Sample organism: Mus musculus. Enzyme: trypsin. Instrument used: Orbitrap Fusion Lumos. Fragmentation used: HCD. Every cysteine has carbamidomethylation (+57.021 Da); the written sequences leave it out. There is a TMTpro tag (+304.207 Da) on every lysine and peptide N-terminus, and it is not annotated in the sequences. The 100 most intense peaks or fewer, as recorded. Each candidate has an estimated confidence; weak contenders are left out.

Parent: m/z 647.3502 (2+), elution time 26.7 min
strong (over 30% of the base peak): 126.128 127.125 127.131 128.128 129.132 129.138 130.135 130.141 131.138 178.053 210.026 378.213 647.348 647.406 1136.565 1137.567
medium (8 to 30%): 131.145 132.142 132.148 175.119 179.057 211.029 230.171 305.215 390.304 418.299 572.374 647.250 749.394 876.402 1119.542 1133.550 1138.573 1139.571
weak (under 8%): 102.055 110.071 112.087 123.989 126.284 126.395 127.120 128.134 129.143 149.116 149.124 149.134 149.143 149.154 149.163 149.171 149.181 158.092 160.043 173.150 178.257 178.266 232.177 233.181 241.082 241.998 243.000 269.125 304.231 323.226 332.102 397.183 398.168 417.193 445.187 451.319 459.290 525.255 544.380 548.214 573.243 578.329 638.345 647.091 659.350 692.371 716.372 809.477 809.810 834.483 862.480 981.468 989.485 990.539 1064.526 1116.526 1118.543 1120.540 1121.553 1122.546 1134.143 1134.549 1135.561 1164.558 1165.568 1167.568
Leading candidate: LCGGGIQER
Posterior probability: 0.99
Mods: only the fixed ones
Matched intensity: 52%
Residues whose order the peaks leave open: none
Peak identities: 102.055 [imm E]; 112.087 [imm R-NH3]; 126.128 [reporter ion]; 127.120 [reporter ion]; 127.125 [reporter ion]; 127.131 [reporter ion]; 128.128 [reporter ion]; 128.134 [reporter ion]; 129.132 [reporter ion]; 129.138 [reporter ion]; 129.143 [reporter ion]; 130.135 [reporter ion]; 130.141 [reporter ion]; 131.138 [reporter ion]; 131.145 [reporter ion]; 132.142 [reporter ion]; 132.148 [reporter ion]; 158.092 [y1-NH3+]; 175.119 [y1+]; 305.215 [whole tag]; 390.304 [a1+]; 418.299 [b1+]; 578.329 [b2+]; 638.345 [prec-H2O++]; 647.348 [prec++]; 659.350 [y6+]; 692.371 [b4+]; 716.372 [y7+]; 749.394 [b5+]; 834.483 [a6+]; 862.480 [b6+]; 876.402 [y8+]; 990.539 [b7+]